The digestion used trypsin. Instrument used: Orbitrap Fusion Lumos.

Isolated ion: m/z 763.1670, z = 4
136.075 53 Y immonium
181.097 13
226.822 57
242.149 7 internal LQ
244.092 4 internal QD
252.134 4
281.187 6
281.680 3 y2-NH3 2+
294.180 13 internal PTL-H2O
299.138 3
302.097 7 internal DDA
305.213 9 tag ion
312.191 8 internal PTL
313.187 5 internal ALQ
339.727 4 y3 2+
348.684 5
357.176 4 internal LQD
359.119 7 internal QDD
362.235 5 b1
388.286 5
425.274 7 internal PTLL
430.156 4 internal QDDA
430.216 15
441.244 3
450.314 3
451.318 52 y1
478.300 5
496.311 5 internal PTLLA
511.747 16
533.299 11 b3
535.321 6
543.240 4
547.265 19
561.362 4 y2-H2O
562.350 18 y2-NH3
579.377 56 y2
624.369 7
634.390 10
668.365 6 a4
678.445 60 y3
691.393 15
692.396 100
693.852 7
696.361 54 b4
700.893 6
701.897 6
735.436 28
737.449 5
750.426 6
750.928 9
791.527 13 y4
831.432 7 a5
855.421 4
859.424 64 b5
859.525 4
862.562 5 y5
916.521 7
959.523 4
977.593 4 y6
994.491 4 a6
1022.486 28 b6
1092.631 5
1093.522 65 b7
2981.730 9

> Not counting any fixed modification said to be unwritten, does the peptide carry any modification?
Yes, the peptide is modified: a TMTpro tag on the N-terminus and a TMTpro tag on K23.

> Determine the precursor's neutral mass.
Multiplying (m/z − 1.00728) by 4 gives a neutral mass of 3048.639 Da.

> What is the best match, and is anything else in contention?
(+304.21)-GNGYYYAPTLLAGALQDDAIVQK(+304.21)
Probability correct: 99%

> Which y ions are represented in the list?
y1, y2, y3, y4, y5 and y6.